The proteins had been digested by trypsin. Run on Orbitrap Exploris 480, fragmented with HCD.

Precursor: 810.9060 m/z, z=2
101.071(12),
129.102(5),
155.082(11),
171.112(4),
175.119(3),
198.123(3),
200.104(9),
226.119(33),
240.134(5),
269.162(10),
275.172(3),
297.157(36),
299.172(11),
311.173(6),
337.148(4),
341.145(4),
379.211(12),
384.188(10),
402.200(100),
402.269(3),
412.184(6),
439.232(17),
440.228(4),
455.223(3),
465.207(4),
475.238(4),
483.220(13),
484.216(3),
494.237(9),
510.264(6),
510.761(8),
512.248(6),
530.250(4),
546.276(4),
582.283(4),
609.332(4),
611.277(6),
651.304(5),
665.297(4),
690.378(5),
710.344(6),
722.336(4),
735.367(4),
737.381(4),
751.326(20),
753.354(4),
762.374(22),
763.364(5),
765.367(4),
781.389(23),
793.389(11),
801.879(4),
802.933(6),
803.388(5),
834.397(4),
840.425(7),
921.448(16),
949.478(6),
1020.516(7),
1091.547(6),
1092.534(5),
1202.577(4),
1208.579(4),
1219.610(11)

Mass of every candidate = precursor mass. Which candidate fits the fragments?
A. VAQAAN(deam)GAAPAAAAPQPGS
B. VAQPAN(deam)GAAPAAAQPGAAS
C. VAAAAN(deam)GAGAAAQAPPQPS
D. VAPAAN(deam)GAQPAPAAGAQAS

Choice B (VAQPAN(deam)GAAPAAAQPGAAS).

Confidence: very likely, 95%
Marked peaks: 101.071 immonium Q; 171.112 b2; 200.104 internal-GAA; 226.119 internal-PGA; 240.134 internal-AAP; 297.157 internal-AQP; 299.172 b3; 311.173 internal-AAPA; 341.145 internal-PAN(deam)G; 384.188 y5-H2O; 402.200 y5; 412.184 internal-QPAN(deam); 439.232 internal-PAAAQ; 483.220 internal-PAN(deam)GAA; 512.248 y6-H2O; 530.250 y6; 582.283 b6; 710.344 b8; 763.364 b9-H2O; 781.389 b9; 840.425 y10; 949.478 b11; 1020.516 b12; 1091.547 b13; 1202.577 b14-NH3; 1219.610 b14